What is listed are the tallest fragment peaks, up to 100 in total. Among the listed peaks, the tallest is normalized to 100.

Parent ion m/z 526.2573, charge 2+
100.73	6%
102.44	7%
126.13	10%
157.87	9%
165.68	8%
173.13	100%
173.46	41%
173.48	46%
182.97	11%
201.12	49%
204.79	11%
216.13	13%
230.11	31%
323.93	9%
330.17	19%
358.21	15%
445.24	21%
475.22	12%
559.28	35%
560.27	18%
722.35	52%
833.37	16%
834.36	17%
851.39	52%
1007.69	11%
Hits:
* SLEYNSKPN | very strong, 99%
Mods: none
Error: +1.8 ppm
Bond coverage: 6 of 8
From protein: Ketol-acid reductoisomerase, mitochondrial (ilv5, B6JVI5)
Position in protein: 383-391
Precursor neutral mass: 1050.500 Da
Order not shown by the fragments: S1-L2, P8-N9
Annotated peaks:
230.11: y2
358.21: y3
445.24: y4
559.28: y5
722.35: y6
851.39: y7
201.12: b2
834.36: y7-NH3
475.22: b4-H2O
173.13: a2
216.13: internal SK

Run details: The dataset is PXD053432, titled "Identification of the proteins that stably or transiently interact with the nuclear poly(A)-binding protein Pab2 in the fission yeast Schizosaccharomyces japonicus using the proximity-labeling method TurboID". Derived from Schizosaccharomyces japonicus. Sample details: material: vegetative cells; genotype: parental strain (untagged); treatment: no bait (parental control); extract: streptavidin enrichment of biotinylated proteins. Proteins were proteolysed with trypsin. Mass spectrometer Orbitrap Fusion, fragmentation HCD.